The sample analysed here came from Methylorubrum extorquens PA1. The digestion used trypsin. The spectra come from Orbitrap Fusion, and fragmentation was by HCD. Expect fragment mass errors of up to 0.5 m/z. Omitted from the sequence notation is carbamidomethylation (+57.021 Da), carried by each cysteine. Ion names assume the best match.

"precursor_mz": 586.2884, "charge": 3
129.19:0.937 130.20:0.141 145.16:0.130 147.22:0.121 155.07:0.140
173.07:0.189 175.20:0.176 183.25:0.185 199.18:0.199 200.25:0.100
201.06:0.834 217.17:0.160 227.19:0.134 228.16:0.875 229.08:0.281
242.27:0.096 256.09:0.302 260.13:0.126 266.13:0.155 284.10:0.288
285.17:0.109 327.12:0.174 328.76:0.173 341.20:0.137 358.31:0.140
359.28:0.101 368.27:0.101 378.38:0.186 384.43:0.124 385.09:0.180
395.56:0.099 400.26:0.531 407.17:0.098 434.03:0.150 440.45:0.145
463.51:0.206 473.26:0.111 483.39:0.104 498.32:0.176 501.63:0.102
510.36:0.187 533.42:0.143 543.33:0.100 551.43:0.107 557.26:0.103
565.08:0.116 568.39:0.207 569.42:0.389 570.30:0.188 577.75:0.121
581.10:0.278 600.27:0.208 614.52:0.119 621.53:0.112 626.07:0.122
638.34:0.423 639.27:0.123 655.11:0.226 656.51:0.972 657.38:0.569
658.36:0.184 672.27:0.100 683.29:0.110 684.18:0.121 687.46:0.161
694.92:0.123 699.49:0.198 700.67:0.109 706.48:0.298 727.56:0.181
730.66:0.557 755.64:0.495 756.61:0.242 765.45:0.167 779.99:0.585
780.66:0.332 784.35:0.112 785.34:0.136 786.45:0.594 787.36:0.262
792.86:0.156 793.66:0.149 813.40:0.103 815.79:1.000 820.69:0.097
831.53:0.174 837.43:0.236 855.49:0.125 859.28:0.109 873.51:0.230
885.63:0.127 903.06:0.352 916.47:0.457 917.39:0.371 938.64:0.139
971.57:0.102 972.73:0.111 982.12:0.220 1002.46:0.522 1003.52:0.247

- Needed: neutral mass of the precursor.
  1755.843 Da, from (m/z − 1.00728) × 3.

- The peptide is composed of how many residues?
  It contains 16 residues.

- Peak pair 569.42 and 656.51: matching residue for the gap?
  The residue mass of serine (S) is 87.03, which matches the gap of 87.09.

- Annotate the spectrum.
  y1 +K 147.22 | y4 +TLH 498.32 | y5 +A 569.42 | y6 +S 656.51 | y7 +V 755.64 | y9 +SE 971.57 | b1 +(+43.01)-E 173.07 | b4 +GRS 473.26 | b7 +PSE 786.45 | b8 +S 873.51 | b9 +E 1002.46 | y1-H2O 129.19 | b3-H2O 368.27 | a1 145.16 | y7 13C 756.61 | b7 13C 787.36 | b9 13C 1003.52

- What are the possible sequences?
  (+43.01)-EGRSPSESEVSATLHK (high, 85%)

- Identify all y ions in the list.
  y1, y4, y5, y6, y7 and y9.

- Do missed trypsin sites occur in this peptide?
  The peptide has 1, after R3.